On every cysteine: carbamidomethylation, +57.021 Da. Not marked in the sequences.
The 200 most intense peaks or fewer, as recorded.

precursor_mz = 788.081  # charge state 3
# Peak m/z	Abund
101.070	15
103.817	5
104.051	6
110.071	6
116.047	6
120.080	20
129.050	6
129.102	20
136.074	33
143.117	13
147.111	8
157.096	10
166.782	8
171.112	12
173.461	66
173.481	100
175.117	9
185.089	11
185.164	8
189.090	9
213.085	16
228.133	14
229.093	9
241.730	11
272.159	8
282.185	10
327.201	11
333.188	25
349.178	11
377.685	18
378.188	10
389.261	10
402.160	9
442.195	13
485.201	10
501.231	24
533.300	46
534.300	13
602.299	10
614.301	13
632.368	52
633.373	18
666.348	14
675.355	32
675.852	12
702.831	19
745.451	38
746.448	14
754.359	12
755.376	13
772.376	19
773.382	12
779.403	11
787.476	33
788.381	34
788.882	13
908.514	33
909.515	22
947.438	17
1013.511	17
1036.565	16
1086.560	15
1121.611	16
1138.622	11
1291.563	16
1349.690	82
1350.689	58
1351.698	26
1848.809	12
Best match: QDSAVLTGLQPDTQYLVTVSAR
Confidence: very strong
Mods: none; Chemical formula: C102H168N28O36; Matched intensity: 54%; Backbone bonds with an ion: 12 of 21; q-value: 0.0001; Observed mass: 2361.221 Da; Stretches of unproven order: Q1-A4, T7-G8, L9-Q10, P11-T13, T18-V19, S20-A21
Fragment matches:
175.117 → y1
333.188 → y3
533.300 → y5
632.368 → y6
745.451 → y7
908.514 → y8
1036.565 → y9
1349.690 → y12
675.355 → y12++
402.160 → b4
501.231 → b5
614.301 → b6
772.376 → b8
1013.511 → b10
666.348 → y12-H2O++
754.359 → b8-H2O
101.070 → a1
143.117 → int. AV-CO
171.112 → int. AV
185.089 → int. PD-CO
213.085 → int. PD
272.159 → int. LTG
136.074 → immonium Y
534.300 → y5 iso1
633.373 → y6 iso1
675.852 → y12++ iso1
746.448 → y7 iso1
773.382 → b8 iso1
909.515 → y8 iso1
1350.689 → y12 iso1
1351.698 → y12 iso2

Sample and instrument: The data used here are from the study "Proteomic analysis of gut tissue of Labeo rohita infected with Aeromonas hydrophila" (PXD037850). Species sampled: Labeo rohita. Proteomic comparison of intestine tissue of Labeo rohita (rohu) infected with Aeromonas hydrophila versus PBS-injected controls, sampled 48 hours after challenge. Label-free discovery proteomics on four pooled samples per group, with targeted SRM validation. Sample conditions: material: intestine tissue; treatment: vehicle (PBS injection); time: 48 hours post infection. Proteins were proteolysed with trypsin. Peptides were fragmented with HCD and the spectra were recorded on Orbitrap Fusion.